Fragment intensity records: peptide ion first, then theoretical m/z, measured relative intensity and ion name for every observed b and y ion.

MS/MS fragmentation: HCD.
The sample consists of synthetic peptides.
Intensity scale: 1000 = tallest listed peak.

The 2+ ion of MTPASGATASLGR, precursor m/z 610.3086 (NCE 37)
```
175.119 77 y1
232.140 25 y2
233.095 76 b2
345.224 31 y3
432.257 84 y4
494.265 141 y11^2+
503.294 146 y5
544.788 13 y12^2+
604.341 257 y6
675.378 141 y7
732.400 349 y8
819.432 1000 y9
890.469 597 y10
987.522 522 y11
1088.569 30 y12
```

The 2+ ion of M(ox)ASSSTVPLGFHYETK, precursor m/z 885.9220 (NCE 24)
```
147.113 17 y1
219.080 172 b2
248.160 54 y2
306.112 56 b3
377.203 24 y3
393.144 31 b4
480.176 17 b5
540.266 53 y4
546.280 17 y9^2+
581.224 37 b6
616.292 45 b12^2+
677.325 68 y5
680.292 101 b7
689.854 8 y12^2+
733.370 8 y13^2+
776.886 70 y14^2+
812.404 8 y15^2+
824.394 16 y6
881.415 78 y7
890.429 7 b9
947.450 6 b10
994.499 19 y8
1091.552 1000 y9
1094.519 9 b11
1190.620 114 y10
1231.578 27 b12
1291.668 86 y11
1378.700 69 y12
1394.641 16 b13
1465.732 76 y13
1523.683 34 b14
1552.764 72 y14
1623.801 10 y15
1624.731 12 b15
```

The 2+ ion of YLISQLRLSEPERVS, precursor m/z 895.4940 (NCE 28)
```
277.155 262 b2
361.219 313 y3
587.315 1000 y5
605.329 60 b5
793.438 798 b13^2+
803.389 98 y7
842.973 632 b14^2+
916.473 133 y8
1074.631 63 b9
1203.673 733 b10
1429.769 171 b12
```

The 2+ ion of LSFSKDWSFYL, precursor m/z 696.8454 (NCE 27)
```
132.102 148 y1
201.123 179 b2
295.165 852 y2
951.457 227 b8
1045.499 127 y8
1098.526 1000 b9
1192.567 162 y9
1261.589 128 b10
1279.599 107 y10
```